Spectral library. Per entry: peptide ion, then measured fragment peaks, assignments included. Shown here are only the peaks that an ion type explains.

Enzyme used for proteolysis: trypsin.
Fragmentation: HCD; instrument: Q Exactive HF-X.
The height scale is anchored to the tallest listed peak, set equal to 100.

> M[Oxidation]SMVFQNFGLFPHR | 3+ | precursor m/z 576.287
101.07[8.3%] "Q immonium"
104.05[5.0%] "M immonium"
120.08[100.0%] "F immonium"
175.12[20.1%] "y(1)"
205.12[8.0%] "y(3) 2+"
207.08[8.1%] "a(2)"
233.17[7.8%] "internal LF-CO"
235.08[18.4%] "b(2)"
261.16[6.5%] "internal LF"
278.66[5.7%] "y(4) 2+"
366.12[15.0%] "b(3)"
409.24[52.2%] "y(3)"
465.19[14.1%] "b(4)"
556.31[32.2%] "y(4)"
669.39[13.2%] "y(5)"
726.41[49.0%] "y(6)"
873.49[12.8%] "y(7)"
987.53[12.1%] "y(8)"
P(correct): 95%

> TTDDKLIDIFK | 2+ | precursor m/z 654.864
120.08[100.0%] "F immonium"
129.10[75.1%] "y(1)-H2O"
130.09[56.2%] "y(1)-NH3"
147.11[73.9%] "y(1)"
175.11[39.1%] "a(2)"
203.10[35.6%] "b(2)"
294.18[66.9%] "y(2)"
407.27[38.7%] "y(3)"
496.30[26.6%] "y(8) 2+"
522.30[21.3%] "y(4)"
553.81[22.1%] "y(9) 2+"
604.34[28.4%] "y(10) 2+"
635.38[27.5%] "y(5)"
645.86[12.5%] "parent-H2O 2+"
674.35[17.3%] "b(6)"
748.47[35.2%] "y(6)"
787.43[13.0%] "b(7)"
876.57[12.8%] "y(7)"
902.46[32.0%] "b(8)"
991.59[15.5%] "y(8)"
1015.55[17.0%] "b(9)"
1106.62[33.7%] "y(9)"
P(correct): 99%

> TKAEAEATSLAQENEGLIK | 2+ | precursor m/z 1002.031
129.10[100.0%] "y(1)-H2O"
147.11[24.6%] "y(1)"
201.09[11.8%] "internal AE"
212.14[17.5%] "b(2)-H2O"
230.15[67.1%] "b(2)"
260.20[34.4%] "y(2)"
283.18[16.0%] "b(3)-H2O"
301.19[34.1%] "b(3)"
401.17[13.6%] "internal AEAE"
412.22[13.4%] "b(4)-H2O"
430.24[39.3%] "b(4)"
430.31[38.9%] "y(4)"
483.26[11.9%] "b(5)-H2O"
501.27[41.0%] "b(5)"
559.35[13.6%] "y(5)"
612.31[18.7%] "b(6)-H2O"
630.32[48.5%] "b(6)"
673.40[31.6%] "y(6)"
683.34[13.2%] "b(7)-H2O"
701.36[51.4%] "b(7)"
784.40[17.3%] "b(8)-H2O"
802.42[50.9%] "b(8)"
872.43[12.2%] "b(17) 2+"
889.43[24.0%] "b(9)"
930.50[54.1%] "y(8)"
993.03[37.0%] "parent-H2O 2+"
993.52[70.4%] "parent-NH3 2+"
1073.56[22.7%] "b(11)"
1114.63[31.6%] "y(10)"
1201.65[65.9%] "y(11)"
1302.71[70.7%] "y(12)"
1373.74[58.6%] "y(13)"
1502.79[36.5%] "y(14)"
1573.82[38.2%] "y(15)"
1702.86[17.1%] "y(16)"
1773.90[22.9%] "y(17)"
P(correct): 99%

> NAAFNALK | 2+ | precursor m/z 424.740
115.09[6.8%] "internal AA-CO"
120.08[31.0%] "F immonium"
129.10[26.7%] "y(1)-H2O"
130.09[22.7%] "y(1)-NH3"
143.08[4.7%] "internal AA"
147.11[45.5%] "y(1)"
158.09[100.0%] "a(2)"
169.06[7.4%] "b(2)-NH3"
186.09[47.4%] "b(2)"
240.10[7.0%] "b(3)-NH3"
257.13[12.1%] "b(3)"
260.20[19.2%] "y(2)"
262.12[10.9%] "internal FN"
331.24[21.8%] "y(3)"
333.16[36.5%] "internal AFN"
376.20[5.0%] "a(4)"
404.20[23.8%] "b(4)"
428.26[12.7%] "y(4)-NH3"
445.28[24.5%] "y(4)"
592.35[57.1%] "y(5)"
663.39[66.2%] "y(6)"
734.43[16.4%] "y(7)"
P(correct): 99%